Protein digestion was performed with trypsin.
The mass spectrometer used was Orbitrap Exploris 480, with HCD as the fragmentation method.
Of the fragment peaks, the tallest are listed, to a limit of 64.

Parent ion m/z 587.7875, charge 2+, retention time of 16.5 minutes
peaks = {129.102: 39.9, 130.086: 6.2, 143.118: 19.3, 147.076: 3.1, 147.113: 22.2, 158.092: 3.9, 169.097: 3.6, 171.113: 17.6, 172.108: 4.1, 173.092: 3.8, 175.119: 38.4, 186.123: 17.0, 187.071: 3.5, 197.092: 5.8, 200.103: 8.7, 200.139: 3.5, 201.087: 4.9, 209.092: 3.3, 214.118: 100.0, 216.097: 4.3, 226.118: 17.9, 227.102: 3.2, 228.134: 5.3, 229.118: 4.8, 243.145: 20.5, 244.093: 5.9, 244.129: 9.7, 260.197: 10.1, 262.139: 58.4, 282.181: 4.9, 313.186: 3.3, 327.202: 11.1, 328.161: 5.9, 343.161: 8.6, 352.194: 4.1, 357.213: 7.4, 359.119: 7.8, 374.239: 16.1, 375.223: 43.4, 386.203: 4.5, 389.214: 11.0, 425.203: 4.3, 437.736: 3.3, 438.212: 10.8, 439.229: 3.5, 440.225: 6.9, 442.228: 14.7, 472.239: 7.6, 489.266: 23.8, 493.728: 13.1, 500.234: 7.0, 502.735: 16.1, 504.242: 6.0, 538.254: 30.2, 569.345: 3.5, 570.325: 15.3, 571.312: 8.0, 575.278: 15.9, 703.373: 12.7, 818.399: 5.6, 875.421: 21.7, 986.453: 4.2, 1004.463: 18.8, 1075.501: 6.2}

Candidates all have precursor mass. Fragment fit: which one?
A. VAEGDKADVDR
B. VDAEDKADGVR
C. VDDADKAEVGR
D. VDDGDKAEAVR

A

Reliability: almost certain
Explained peaks:
143.118: a2
158.092: y1-NH3
171.113: b2
175.119: y1
352.194: y6++
389.214: y3
438.212: y8++
493.728: y9-H2O++
502.735: y9++
504.242: y4
538.254: y10++
575.278: y5
703.373: y6
818.399: y7
875.421: y8
986.453: y9-H2O
1004.463: y9
1075.501: y10